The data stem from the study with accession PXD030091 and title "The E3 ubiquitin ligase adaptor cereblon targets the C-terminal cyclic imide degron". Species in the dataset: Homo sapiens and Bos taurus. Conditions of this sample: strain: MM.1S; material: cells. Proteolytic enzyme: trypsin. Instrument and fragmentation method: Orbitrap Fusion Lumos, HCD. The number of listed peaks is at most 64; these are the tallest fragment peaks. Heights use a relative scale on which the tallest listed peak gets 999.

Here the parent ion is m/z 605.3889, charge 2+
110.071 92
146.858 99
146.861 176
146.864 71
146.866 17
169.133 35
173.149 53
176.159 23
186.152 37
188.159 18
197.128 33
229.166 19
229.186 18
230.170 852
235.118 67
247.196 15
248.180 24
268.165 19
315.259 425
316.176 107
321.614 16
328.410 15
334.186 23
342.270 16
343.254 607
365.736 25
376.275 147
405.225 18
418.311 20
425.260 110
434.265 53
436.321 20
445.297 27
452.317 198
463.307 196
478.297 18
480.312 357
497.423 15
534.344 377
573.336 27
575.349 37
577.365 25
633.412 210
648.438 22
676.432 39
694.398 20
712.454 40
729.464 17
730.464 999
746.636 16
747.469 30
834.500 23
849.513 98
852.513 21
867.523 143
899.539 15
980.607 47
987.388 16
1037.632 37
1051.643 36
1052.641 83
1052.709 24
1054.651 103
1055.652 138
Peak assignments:
376.275 y1
463.307 y2
534.344 y3
633.412 y4
730.464 y5
365.736 y5++
867.523 y6
434.265 y6++
343.254 b1
480.312 b2
577.365 b3
676.432 b4
747.469 b5
834.500 b6
445.297 y2-H2O
712.454 y5-H2O
849.513 y6-H2O
425.260 y6-H2O++
729.464 b5-H2O
315.259 a1
452.317 a2
648.438 a4
169.133 PV-CO internal
197.128 PV internal
235.118 HP internal
268.165 PVA internal
334.186 HPV internal
405.225 HPVA internal
110.071 H immonium
230.170 tag ion
Suggested sequence: (tmt)-IHPVASK(tmt)
Certainty: confident
Runners-up: none in contention
Elemental formula: C50[13C]8H98N12[15N]2O13
Monoisotopic mass: 1208.7647 Da
Matched intensity: 79%
Precursor neutral mass: 1208.763 Da
Order not shown by the fragments: none